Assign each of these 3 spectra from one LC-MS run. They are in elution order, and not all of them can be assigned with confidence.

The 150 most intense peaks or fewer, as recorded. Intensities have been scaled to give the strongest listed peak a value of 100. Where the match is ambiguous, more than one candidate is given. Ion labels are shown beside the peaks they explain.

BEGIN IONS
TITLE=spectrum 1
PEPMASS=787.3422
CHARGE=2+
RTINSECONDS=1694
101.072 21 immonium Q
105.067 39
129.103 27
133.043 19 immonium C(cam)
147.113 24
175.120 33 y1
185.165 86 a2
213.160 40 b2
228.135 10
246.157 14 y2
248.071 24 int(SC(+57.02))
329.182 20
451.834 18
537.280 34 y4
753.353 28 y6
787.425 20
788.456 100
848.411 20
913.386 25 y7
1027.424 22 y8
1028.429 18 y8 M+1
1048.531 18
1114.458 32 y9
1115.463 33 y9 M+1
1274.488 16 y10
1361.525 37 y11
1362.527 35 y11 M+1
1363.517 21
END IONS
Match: LVSC(+57.02)SNC(+57.02)TDYQAR
Match probability: 99%
Alternatives: none close
Monoisotopic mass: 1572.6661 Da; Bonds covered: 9 of 12; Termini: one end was not made by the enzyme

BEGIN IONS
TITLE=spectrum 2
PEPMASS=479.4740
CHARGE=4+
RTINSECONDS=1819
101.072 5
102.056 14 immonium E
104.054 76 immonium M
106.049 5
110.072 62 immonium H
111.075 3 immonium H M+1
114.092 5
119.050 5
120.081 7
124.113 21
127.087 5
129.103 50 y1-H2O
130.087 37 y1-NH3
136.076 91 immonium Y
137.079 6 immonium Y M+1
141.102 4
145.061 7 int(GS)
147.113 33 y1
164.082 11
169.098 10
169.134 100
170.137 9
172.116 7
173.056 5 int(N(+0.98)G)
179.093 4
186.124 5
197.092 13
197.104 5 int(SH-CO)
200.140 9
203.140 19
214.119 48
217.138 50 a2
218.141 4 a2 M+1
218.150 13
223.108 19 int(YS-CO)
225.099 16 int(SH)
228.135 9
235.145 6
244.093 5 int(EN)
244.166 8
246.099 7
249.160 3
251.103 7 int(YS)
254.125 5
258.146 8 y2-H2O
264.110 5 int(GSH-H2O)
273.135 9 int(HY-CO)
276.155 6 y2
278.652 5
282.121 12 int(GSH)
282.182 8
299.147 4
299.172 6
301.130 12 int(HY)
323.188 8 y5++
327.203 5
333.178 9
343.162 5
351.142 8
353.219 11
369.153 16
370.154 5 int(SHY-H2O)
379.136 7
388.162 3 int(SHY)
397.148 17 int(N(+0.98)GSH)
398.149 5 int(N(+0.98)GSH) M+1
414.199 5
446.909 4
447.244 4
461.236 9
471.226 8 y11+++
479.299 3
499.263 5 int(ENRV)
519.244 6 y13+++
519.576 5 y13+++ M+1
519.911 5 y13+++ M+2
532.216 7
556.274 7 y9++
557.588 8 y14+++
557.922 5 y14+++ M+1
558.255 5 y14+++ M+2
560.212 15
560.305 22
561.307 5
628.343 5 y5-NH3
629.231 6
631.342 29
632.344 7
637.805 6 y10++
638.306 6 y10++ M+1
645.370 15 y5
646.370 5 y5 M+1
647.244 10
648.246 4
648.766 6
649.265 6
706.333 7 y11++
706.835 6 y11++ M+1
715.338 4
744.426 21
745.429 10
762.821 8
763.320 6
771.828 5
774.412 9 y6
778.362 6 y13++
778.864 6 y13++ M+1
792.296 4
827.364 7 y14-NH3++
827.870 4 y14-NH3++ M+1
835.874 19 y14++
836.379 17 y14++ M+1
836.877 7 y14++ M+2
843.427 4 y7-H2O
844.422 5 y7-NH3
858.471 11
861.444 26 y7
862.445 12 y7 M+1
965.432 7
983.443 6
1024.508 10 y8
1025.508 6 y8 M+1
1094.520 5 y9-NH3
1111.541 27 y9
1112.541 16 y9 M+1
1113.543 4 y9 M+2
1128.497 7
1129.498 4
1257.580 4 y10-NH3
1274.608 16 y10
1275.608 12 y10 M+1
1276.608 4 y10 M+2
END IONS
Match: IMN(+0.98)GSHYSYSENRVEK
Match probability: 90%
Alternatives: none close
Monoisotopic mass: 1913.8578 Da; Bonds covered: 11 of 15; Source protein: protein deglycase (PARK7, F6WPB4); Residues: 152-167

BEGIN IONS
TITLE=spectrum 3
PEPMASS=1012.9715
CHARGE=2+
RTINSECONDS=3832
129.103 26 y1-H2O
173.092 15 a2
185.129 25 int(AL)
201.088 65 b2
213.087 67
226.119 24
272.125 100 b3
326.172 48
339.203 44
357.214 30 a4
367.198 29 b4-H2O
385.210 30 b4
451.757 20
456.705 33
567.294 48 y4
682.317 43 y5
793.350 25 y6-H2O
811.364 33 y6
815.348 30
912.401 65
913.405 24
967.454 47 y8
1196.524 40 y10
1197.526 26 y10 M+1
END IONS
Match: EAALVDMVNDGVEDLRC(+47.98)K
Match probability: 35%
Alternatives: other, probability 65%

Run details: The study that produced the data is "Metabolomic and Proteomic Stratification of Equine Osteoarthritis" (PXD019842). Sample from Equus caballus. The sample: material: synovial fluid; extract: ProteoMiner depleted. The protein sample was treated with trypsin for digestion. Run on Q Exactive.